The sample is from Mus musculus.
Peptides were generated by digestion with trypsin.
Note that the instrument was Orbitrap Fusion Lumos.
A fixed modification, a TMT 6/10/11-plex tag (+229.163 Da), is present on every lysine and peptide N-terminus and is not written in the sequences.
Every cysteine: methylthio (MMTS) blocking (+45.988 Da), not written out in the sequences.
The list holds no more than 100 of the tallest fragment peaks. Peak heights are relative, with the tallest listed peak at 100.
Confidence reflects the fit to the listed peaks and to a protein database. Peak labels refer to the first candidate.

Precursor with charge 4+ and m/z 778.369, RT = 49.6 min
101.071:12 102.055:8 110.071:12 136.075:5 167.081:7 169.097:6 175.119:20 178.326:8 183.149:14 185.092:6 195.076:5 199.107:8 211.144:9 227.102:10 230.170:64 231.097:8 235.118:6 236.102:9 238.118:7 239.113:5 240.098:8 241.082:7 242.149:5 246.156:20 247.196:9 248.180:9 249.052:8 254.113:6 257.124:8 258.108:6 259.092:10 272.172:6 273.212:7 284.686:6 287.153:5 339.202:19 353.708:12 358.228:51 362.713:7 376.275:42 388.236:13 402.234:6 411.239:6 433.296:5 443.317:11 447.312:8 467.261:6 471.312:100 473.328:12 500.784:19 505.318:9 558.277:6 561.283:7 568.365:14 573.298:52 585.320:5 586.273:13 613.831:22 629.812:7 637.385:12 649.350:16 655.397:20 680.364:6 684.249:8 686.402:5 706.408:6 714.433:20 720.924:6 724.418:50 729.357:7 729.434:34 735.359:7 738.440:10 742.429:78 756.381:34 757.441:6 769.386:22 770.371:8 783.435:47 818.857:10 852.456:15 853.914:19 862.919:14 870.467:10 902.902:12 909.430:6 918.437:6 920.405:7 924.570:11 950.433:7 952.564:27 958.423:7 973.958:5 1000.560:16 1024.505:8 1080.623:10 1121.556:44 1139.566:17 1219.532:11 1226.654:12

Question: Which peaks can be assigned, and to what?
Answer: y1 +R 175.119, y2 +A 246.156, y5 +PTE 573.298, y5++ 287.153, y7 +PL 783.435, y8 +S(+79.97) 950.433, y11 +PGD 1219.532, b1 +Q 358.228, b2 +I 471.312, b3 +P 568.365, b4 +S 655.397, b5 +S 742.429, b7 +PL 952.564, b8 +Q 1080.623, y8-H3PO4 852.456, y10-H3PO4 1024.505, y11-H3PO4 1121.556, y11-H3PO4++ 561.283, y12-H3PO4++ 629.812, y14-H3PO4++ 735.359, y15-H3PO4++ 818.857, y17-H3PO4++ 902.902, b4-H2O 637.385, b5-H2O 724.418, a2 443.317, a5 714.433, a7 924.570, PS-H2O internal 167.081, PA internal 169.097, IP-CO internal 183.149, PS internal 185.092, PT internal 199.107, IP internal 211.144, TE internal 231.097, HP internal 235.118, LQ internal 242.149, QQ internal 257.124, PLQ internal 339.202, PLQQ internal 467.261, PAS(+79.97)PNH internal 684.249, Q immonium 101.071, E immonium 102.055, H immonium 110.071, tag ion 230.170

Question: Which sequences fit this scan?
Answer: QIPSSPLQQPAS(+79.97)PNHPGDS(+79.97)PLPTEAR, 99%

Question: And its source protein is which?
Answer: Supervillin (Svil, Q8K4L3), residues 230 to 255.

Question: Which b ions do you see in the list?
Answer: b1, b2, b3, b4, b5, b7 and b8.

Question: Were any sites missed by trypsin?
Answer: Missed cleavages: none.

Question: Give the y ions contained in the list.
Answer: y1, y2, y5, y7, y8 and y11.